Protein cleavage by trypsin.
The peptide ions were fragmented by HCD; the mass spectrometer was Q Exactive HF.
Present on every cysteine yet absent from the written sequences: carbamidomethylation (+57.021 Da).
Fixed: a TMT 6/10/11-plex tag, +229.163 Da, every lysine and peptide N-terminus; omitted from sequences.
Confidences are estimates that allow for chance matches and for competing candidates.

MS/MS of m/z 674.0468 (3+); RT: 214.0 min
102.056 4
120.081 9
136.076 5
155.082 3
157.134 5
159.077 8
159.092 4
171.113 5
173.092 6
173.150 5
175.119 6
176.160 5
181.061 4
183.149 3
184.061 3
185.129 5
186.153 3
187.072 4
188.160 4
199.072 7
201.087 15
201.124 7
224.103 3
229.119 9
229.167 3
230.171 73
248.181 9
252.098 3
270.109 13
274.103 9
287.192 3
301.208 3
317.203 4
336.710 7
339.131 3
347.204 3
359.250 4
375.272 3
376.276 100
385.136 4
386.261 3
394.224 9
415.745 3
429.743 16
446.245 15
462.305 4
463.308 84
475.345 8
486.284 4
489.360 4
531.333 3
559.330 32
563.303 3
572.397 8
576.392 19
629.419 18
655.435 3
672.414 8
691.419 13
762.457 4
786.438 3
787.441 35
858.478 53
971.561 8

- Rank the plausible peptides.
  SELIDAIAESADISK
Est. probability: 99%

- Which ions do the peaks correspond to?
  102.056 is immonium E | 157.134 is int(AI-CO) | 159.077 is int(SA) | 173.092 is int(AE-CO) | 185.129 is int(AI) | 187.072 is int(DA) | 201.087 is int(AE) | 201.124 is int(IS) | 229.119 is int(ID) | 230.171 is cleaved tag | 274.103 is int(SAD) | 317.203 is b1 | 359.250 is y1-NH3 | 376.276 is y1 | 446.245 is b2 | 463.308 is y2 | 531.333 is a3 | 559.330 is b3 | 576.392 is y3 | 672.414 is b4 | 691.419 is y4 | 762.457 is y5 | 787.441 is b5 | 858.478 is b6 | 971.561 is b7

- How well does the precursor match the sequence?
  m/z calculated: 674.0453. Resulting error: +2.2 ppm.

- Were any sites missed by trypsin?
  Zero missed sites.